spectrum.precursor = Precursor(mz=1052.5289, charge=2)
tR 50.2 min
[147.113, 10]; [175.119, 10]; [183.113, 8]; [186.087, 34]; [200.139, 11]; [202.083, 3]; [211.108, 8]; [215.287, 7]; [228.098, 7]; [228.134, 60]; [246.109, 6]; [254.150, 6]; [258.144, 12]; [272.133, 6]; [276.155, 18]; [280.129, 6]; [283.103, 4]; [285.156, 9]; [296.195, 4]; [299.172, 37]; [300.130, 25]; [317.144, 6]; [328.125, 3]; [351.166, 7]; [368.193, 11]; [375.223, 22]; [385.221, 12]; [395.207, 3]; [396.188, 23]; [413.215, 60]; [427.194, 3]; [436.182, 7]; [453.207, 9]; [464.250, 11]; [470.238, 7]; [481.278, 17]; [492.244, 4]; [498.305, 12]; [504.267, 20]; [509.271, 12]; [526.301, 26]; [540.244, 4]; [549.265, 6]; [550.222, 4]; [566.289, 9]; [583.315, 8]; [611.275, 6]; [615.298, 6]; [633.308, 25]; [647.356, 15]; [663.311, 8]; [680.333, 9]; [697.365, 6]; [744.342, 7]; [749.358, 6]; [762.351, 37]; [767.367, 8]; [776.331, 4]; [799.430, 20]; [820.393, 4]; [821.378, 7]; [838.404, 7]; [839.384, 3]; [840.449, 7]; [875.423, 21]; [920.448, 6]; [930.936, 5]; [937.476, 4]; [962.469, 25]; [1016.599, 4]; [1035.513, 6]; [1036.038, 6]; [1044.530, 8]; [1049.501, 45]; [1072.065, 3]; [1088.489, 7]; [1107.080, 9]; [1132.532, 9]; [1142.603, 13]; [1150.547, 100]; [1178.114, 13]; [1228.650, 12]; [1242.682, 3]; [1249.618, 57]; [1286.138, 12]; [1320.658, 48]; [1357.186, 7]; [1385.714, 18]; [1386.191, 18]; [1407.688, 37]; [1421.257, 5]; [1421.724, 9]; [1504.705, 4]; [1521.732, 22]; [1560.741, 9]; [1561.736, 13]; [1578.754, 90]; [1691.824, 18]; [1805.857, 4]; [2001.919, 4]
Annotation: y1 +K at 147.113, y2 +E at 276.155, y3 +V at 375.223, y4 +E at 504.267, y5 +E at 633.308, y6 +E at 762.351, y8 +SI at 962.469, y9 +S at 1049.501, y10 +T at 1150.547, y11 +V at 1249.618, y12 +A at 1320.658, y13 +S at 1407.688, y14 +N at 1521.732, y15 +G at 1578.754, y16 +L at 1691.824, y17 +N at 1805.857, b2 +IN at 228.134, b3 +A at 299.172, b4 +N at 413.215, b5 +L at 526.301, b6 +G at 583.315, b7 +N at 697.365, y2-H2O at 258.144, y5-H2O at 615.298, y6-H2O at 744.342, y10-H2O at 1132.532, y14-NH3 at 1504.705, y15-H2O at 1560.741, y15-NH3 at 1561.736, b2-NH3 at 211.108, b4-H2O at 395.207, b4-NH3 at 396.188, b5-NH3 at 509.271, b6-NH3 at 566.289, b7-NH3 at 680.333, b8-NH3 at 767.367, b9-NH3 at 838.404, b10-NH3 at 937.476, a2 at 200.139, a4 at 385.221, a5 at 498.305, int NA at 186.087, int NS at 202.083, int NLG at 285.156, int NAN at 300.130
Plausible peptides:
* INANLGNSAVTSSIEEEVEK - very strong
PTMs: none | Elemental formula: C87H146N24O36 | Calculated monoisotopic mass: 2103.0332 Da | Share of listed intensity explained: 70% | Cleavages seen: 17 of 19 | Protein: Phosphomethylpyrimidine synthase (thiC, Q0RSJ3) | Position in protein: 223-242 | Taxon: Frankia alni | Order taken from the database: I1-N2, S13-I14

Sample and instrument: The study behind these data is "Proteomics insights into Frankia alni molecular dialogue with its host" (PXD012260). Material from Frankia alni ACN14a was analysed. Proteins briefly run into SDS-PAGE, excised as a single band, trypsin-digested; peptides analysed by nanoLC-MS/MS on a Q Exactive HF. Conditions of this sample: strain: ACN14a. Digestion protease: trypsin.